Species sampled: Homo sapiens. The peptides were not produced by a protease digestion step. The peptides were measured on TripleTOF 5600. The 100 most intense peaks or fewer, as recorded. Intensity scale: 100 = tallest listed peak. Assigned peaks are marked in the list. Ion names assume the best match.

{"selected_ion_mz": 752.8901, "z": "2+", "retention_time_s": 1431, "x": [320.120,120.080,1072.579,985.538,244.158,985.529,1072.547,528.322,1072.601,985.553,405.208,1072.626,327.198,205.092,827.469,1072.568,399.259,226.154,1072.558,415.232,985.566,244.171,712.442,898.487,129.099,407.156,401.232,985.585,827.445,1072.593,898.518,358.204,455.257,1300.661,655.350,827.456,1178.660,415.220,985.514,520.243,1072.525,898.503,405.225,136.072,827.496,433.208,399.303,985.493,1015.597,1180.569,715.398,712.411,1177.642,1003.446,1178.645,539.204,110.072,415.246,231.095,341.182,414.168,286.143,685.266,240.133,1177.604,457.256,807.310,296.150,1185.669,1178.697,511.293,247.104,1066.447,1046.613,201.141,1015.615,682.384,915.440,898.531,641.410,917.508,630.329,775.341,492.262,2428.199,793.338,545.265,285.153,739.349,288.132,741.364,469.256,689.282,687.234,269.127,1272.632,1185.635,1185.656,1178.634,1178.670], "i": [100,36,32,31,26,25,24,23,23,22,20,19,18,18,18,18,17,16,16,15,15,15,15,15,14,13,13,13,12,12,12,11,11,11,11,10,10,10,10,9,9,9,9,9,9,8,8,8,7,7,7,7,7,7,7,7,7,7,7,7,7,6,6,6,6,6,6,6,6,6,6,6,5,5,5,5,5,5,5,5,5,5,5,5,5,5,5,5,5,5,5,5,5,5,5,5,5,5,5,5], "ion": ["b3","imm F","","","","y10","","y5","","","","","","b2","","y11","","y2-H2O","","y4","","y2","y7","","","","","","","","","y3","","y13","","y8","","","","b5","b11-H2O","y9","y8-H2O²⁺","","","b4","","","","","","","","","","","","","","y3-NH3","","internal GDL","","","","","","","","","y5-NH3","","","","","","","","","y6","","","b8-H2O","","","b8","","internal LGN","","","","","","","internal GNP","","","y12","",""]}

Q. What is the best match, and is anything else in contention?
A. FGDLSSADAILGNPK
Assignment confidence: 99%